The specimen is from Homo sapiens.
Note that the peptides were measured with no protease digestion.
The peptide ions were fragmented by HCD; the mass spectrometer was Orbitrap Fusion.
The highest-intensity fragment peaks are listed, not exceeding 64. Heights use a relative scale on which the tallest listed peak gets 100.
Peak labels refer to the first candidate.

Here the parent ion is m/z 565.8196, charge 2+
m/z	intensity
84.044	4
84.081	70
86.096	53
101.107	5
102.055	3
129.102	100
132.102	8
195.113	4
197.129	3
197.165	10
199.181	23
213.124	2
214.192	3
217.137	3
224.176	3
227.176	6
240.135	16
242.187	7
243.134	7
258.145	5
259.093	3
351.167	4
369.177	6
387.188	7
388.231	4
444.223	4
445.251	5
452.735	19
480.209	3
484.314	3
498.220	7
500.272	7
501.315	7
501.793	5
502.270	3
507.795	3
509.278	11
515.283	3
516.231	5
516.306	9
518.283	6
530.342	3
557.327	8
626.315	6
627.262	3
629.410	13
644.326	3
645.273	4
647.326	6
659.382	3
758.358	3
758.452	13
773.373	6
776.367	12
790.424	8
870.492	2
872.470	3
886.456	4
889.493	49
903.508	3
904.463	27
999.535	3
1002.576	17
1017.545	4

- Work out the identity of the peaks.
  [(132.102, "y1 +L"), (518.283, "y4 +KEE"), (647.326, "y5 +E"), (776.367, "y6 +E"), (904.463, "y7 +K"), (452.735, "y7^2"), (1017.545, "y8 +L"), (509.278, "y8^2"), (227.176, "b2 +LL"), (484.314, "b4 +KE"), (870.492, "b7 +EKE"), (999.535, "b8 +E"), (500.272, "b8^2"), (243.134, "y2-18"), (758.358, "y6-18"), (886.456, "y7-18"), (444.223, "y7-17^2"), (199.181, "a2"), (369.177, "internal KEE-18"), (387.188, "internal KEE"), (515.283, "internal KEEK"), (516.231, "internal EEKE"), (84.044, "Imm-E-18"), (84.081, "Imm-K-17"), (86.096, "Imm-L/I"), (101.107, "Imm-K"), (102.055, "Imm-E")]

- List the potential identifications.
  1. LLKEEKEEL - secure, 99%
Likely also present: KIMEKIRNV (2+, m/z 565.84): b2 242.187, y3 388.231, y4 501.315, b4 502.270, y5 629.410, y6 758.452, y7 889.493, y8 1002.576